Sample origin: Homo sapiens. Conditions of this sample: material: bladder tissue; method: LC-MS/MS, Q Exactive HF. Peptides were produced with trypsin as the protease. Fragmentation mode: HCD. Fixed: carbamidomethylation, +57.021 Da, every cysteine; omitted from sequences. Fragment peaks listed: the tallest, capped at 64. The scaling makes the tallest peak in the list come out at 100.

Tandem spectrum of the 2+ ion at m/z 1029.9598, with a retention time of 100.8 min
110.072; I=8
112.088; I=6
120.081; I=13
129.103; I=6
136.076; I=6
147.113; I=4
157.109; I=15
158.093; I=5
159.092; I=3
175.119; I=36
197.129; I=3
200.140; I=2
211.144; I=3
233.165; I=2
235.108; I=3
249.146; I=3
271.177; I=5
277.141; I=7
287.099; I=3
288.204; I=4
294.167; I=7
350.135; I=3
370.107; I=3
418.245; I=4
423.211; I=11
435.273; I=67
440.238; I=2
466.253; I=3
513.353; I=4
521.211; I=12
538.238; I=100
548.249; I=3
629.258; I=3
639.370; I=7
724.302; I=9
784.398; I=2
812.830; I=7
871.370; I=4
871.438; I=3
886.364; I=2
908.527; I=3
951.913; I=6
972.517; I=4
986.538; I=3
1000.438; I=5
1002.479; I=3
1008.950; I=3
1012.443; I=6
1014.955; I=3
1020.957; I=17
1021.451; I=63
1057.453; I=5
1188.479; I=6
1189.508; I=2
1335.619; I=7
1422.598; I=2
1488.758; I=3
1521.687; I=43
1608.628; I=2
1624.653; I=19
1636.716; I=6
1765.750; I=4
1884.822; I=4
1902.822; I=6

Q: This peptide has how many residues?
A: Residue count: 16.

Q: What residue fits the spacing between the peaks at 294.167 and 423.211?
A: A residue mass of 129.043, that of glutamate (E), matches the observed gap of 129.044.

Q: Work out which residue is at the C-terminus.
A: Arginine, written R.

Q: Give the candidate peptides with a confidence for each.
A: {"RHEDGEFWMSFSDFLR": "99%"}

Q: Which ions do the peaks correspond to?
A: y1 175.119; y2 288.204; y3 435.273; y6 784.398; y7 871.438; y8 1002.479; y10 1335.619; y12 1521.687; y13 1636.716; y14 1765.750; y15 1902.822; y15²⁺ 951.913; b2 294.167; b3 423.211; b4 538.238; b6 724.302; b7 871.370; b8 1057.453; b11 1422.598; b13 1624.653; b13²⁺ 812.830; b14²⁺ 886.364; b15 1884.822; y1-H2O 157.109; y1-NH3 158.093; y2-NH3 271.177; y3-NH3 418.245; b2-NH3 277.141; b4-NH3 521.211; b10-H2O²⁺ 629.258; precursor-H2O²⁺ 1020.957; precursor-NH3²⁺ 1021.451; internal SF 235.108; internal FSD 350.135; imm(H) 110.072; imm(R-NH3) 112.088; imm(F) 120.081; imm(W) 159.092

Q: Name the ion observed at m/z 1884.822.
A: The ion observed at m/z 1884.822 is b15. It represents the first 15 residues (RHEDGEFWMSFSDFL), charge 1+.